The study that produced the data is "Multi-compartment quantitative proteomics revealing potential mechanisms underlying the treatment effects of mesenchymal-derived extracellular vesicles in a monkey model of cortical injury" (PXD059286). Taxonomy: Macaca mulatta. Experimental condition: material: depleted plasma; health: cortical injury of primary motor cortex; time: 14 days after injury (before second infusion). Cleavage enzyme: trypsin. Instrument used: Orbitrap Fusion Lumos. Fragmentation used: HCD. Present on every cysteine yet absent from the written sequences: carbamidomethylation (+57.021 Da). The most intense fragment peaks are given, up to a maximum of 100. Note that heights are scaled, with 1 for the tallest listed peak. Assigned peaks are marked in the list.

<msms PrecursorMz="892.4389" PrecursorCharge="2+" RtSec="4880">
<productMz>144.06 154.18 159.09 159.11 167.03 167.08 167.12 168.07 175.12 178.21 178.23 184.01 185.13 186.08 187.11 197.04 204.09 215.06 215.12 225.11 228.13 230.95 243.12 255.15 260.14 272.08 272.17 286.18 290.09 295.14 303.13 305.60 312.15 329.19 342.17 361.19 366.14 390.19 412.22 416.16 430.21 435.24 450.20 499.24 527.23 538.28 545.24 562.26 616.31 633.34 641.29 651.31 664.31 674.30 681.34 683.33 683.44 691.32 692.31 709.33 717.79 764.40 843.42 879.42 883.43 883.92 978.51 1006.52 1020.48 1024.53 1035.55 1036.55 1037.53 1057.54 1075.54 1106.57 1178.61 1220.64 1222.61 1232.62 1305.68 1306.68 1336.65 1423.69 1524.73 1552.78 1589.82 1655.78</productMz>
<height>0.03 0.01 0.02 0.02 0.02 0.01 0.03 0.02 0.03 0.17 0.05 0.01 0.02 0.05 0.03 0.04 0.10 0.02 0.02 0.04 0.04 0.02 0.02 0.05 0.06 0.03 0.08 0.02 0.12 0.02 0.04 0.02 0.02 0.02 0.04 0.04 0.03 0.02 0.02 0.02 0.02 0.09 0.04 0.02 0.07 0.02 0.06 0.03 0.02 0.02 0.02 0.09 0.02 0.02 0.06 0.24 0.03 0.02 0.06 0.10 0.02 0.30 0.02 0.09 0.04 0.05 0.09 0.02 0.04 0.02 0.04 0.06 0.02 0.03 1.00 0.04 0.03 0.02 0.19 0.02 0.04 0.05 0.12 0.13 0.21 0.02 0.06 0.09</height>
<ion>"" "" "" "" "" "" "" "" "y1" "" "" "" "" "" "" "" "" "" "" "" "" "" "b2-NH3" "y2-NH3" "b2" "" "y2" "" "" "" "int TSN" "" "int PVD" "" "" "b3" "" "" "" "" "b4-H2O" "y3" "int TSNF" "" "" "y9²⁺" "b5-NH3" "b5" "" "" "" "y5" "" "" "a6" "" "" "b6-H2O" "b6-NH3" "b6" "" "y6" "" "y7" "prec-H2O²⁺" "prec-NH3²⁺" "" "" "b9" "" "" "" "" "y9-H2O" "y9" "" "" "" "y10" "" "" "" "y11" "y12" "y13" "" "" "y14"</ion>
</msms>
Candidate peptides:
1. KMTSNFPVDLSEYPR	high
Modified residues: none; Formula: C79H122N20O25S; Precursor error: +1.2 ppm; Explained intensity: 60%; Backbone bonds with an ion: 12 of 14; Precursor neutral mass: 1782.863 Da